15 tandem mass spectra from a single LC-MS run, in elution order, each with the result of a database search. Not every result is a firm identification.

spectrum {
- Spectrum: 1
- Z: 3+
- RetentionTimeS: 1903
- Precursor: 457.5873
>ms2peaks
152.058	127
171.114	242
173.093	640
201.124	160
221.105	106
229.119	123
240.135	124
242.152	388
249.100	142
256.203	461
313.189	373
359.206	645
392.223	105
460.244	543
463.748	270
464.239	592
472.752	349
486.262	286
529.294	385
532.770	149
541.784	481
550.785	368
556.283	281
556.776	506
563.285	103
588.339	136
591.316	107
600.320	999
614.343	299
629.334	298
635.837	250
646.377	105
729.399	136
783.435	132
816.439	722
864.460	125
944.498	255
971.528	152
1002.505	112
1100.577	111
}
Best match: unknown

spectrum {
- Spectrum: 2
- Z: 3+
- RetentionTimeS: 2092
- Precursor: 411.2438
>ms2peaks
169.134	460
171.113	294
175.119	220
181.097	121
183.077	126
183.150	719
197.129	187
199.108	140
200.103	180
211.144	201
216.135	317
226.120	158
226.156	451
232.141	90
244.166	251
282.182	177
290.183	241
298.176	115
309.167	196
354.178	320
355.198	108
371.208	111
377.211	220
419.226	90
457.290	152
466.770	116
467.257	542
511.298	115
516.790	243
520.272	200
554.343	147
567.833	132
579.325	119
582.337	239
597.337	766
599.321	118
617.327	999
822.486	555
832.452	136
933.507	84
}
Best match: PIAQPKPQQPK (very likely, 90%)
Error: +0.9 ppm
Residues whose order the peaks leave open: P5-K6, P7-Q9, P10-K11
Fragment annotation:
y2	244.17
y5	597.34
y7	822.49
y9 2+	511.30
y10 2+	567.83
b2	211.14
b3	282.18
y2-H2O	226.16
y3-NH3	355.20
y8-NH3 2+	467.26
a2	183.15
int PQQ	354.18
int PKPQQ	579.33

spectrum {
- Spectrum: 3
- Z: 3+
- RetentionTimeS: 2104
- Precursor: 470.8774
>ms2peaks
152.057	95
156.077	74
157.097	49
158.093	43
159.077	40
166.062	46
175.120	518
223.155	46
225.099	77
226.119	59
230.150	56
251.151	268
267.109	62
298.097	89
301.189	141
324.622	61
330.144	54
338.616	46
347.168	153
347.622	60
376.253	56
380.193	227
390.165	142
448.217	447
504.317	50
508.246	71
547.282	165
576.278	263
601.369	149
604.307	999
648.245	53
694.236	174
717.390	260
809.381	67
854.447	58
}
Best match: unidentified
Some peaks fit a peptide that may have been co-isolated: LHELSDNPGATKK (3+), giving b2 251.15, y3 376.25, b3 380.19, y5 504.32, y6 601.37, b7 809.38

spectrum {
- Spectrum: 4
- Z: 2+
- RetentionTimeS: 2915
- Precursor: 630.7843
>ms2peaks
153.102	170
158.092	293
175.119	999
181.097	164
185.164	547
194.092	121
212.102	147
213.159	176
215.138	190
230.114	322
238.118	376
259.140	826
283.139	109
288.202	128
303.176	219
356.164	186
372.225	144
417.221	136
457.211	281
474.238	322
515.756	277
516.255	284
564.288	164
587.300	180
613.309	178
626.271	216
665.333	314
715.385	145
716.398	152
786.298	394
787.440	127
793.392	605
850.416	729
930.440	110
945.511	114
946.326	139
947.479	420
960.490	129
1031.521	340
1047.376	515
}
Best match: no peptide assigned

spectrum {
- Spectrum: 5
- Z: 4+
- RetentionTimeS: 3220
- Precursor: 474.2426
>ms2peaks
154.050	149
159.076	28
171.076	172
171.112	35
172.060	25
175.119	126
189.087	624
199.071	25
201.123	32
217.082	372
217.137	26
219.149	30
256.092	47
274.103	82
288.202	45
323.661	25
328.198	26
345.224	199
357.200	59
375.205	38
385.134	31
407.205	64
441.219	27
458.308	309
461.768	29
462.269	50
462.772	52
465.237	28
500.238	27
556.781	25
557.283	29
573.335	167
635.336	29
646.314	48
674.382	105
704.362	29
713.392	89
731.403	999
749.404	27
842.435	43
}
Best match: no confident match

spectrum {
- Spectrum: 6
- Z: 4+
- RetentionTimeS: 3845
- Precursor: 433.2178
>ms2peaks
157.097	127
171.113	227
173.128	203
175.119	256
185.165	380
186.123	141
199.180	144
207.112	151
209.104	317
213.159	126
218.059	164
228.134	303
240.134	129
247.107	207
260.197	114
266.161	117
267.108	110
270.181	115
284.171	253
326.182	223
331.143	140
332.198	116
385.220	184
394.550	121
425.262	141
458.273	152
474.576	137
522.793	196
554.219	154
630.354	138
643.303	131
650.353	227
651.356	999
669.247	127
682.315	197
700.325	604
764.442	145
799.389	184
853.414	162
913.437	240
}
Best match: no reliable match

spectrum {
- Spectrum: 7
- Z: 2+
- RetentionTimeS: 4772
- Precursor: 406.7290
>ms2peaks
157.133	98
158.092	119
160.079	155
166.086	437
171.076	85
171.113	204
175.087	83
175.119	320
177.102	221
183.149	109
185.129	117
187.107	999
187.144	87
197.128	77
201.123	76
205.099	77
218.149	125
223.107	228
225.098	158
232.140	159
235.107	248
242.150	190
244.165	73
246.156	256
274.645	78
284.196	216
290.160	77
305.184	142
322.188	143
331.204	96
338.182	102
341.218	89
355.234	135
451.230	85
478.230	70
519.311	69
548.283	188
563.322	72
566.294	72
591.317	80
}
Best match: not identified

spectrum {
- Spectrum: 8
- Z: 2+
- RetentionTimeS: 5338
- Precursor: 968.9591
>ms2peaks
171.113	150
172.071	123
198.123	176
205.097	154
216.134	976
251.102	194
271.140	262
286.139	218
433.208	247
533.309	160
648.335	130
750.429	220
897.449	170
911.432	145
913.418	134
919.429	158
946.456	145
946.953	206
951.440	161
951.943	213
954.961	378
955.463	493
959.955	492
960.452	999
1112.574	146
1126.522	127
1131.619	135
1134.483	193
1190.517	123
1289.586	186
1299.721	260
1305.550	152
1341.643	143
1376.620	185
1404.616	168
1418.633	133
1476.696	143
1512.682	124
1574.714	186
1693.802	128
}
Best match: no confident match

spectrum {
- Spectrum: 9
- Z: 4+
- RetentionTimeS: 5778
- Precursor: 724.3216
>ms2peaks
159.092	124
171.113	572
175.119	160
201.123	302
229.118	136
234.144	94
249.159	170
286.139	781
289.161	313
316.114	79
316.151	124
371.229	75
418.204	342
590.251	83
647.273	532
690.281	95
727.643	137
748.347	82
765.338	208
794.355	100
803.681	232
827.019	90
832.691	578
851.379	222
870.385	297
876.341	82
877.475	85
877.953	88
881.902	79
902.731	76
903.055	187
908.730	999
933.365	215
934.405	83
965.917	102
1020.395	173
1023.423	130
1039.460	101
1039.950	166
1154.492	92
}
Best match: not identified

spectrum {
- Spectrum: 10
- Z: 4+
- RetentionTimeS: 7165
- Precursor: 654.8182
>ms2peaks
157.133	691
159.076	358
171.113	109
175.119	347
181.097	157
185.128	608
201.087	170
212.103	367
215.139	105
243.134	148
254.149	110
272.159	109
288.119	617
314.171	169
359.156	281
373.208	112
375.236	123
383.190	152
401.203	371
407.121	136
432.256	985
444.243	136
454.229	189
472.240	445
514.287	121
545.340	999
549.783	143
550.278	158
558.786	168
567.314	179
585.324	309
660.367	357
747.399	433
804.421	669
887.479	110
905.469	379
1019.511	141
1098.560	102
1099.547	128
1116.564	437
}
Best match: unidentified

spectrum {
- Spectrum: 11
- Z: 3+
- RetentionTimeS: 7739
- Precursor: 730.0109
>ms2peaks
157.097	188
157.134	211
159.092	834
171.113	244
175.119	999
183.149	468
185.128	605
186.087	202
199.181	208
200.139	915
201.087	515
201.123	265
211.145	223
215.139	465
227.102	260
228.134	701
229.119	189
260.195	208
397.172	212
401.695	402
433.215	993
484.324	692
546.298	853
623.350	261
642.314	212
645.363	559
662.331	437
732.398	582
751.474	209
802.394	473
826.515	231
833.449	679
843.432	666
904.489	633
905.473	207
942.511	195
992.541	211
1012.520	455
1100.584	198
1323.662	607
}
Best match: unidentified

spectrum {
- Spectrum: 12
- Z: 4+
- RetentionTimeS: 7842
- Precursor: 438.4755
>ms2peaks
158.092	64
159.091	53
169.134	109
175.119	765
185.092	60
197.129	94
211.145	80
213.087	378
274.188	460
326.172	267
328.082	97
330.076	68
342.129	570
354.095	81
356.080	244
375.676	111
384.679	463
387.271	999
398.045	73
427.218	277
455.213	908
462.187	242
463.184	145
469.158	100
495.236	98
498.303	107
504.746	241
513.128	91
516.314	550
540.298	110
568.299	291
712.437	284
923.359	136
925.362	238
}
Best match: unidentified

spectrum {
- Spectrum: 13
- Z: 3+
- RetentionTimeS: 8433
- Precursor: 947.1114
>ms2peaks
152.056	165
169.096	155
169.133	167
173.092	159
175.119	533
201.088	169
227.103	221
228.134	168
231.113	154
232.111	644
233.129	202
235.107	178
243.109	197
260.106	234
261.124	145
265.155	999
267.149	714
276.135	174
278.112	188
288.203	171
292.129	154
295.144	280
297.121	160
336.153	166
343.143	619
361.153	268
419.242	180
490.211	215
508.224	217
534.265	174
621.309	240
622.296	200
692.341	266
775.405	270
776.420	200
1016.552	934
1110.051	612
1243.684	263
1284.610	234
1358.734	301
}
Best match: C(cam)VTFLASEDSGFINGSTISANGAQFFV (toss-up, 60%)
Fragment annotation:
y2	265.16
b2	260.11
b3	361.15
b4	508.22
b5	621.31
b6	692.34
b3-H2O	343.14
b4-H2O	490.21
a2	232.11
int ANG	243.11
int SGF	292.13
Likely interfering peptide: YATAQNNLAGLLQDMLR (2+), giving y1 175.12, b2 235.11, y2 288.20, b3 336.15, y3 419.24, y9 1016.55, y11 1243.68

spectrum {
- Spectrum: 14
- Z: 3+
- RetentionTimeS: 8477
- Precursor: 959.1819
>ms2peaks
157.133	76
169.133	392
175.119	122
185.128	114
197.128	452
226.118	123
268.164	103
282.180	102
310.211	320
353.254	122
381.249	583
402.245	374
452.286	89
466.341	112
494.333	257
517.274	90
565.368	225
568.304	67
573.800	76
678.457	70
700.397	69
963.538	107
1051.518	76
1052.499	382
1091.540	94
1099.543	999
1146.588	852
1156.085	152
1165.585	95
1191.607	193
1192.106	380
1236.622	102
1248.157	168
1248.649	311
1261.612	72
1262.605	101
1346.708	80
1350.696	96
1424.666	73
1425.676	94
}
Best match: no reliable match

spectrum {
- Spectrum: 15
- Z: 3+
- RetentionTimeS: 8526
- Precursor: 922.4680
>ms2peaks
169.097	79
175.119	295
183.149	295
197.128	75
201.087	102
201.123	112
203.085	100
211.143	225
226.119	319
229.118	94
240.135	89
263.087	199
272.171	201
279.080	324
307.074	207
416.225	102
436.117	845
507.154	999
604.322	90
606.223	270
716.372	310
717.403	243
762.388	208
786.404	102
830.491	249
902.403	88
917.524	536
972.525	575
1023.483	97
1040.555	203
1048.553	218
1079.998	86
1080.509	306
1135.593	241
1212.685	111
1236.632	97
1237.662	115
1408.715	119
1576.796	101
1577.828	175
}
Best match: no confident match

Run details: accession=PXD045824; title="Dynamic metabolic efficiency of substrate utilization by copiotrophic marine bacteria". Organisms in this study: Alteromonas macleodii and Ruegeria pomeroyi DSS-3. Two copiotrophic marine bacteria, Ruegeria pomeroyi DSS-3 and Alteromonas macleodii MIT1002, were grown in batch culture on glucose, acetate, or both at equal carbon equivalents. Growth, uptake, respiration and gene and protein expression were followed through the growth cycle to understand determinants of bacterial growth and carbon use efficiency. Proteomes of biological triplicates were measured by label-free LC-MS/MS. Experimental condition: strain: DSS-3; material: cells; medium: acetate. Digestion of the proteins employed trypsin. The instrument was Orbitrap Fusion.